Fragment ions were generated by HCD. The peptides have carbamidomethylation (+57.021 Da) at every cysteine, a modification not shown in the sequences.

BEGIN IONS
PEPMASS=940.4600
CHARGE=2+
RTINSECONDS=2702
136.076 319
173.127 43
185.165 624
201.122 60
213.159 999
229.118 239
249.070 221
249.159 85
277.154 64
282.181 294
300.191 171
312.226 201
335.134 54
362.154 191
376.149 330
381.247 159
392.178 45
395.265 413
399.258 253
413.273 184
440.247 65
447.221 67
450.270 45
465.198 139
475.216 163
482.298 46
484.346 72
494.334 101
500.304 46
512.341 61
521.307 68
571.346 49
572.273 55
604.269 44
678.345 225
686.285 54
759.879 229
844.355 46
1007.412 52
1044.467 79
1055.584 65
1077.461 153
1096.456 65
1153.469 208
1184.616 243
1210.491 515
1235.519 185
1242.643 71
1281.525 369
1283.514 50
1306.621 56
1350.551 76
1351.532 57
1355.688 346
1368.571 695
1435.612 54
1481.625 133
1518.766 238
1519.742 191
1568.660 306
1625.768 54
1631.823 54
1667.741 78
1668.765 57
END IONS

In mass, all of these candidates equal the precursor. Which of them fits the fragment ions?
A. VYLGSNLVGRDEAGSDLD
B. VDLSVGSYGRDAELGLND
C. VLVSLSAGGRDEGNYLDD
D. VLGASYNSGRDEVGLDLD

C. b and y ion matches: 3 for A, 1 for B, 21 for C and 5 for D.

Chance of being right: 99%
Ions assigned: y2 = 249.070, y3 = 362.154, y9 = 1096.456, y10 = 1153.469, y11 = 1210.491, y12 = 1281.525, y13 = 1368.571, y14 = 1481.625, y15 = 1568.660, y16 = 1667.741, b2 = 213.159, b3 = 312.226, b4 = 399.258, b5 = 512.341, b11 = 1055.584, b12 = 1184.616, b14 = 1355.688, b14++ = 678.345, b15 = 1518.766, b15++ = 759.879, b16 = 1631.823, y13-H2O = 1350.551, y13-NH3 = 1351.532, b4-H2O = 381.247, b5-H2O = 494.334, a2 = 185.165, a5 = 484.346, int(SL-CO) = 173.127, int(SL) = 201.122, int(LD) = 229.118, int(YL-CO) = 249.159, int(YL) = 277.154, int(LVS-H2O) = 282.181, int(LVS) = 300.191, int(GNY) = 335.134, int(YLD) = 392.178, int(LVSL) = 413.273, Y immonium = 136.076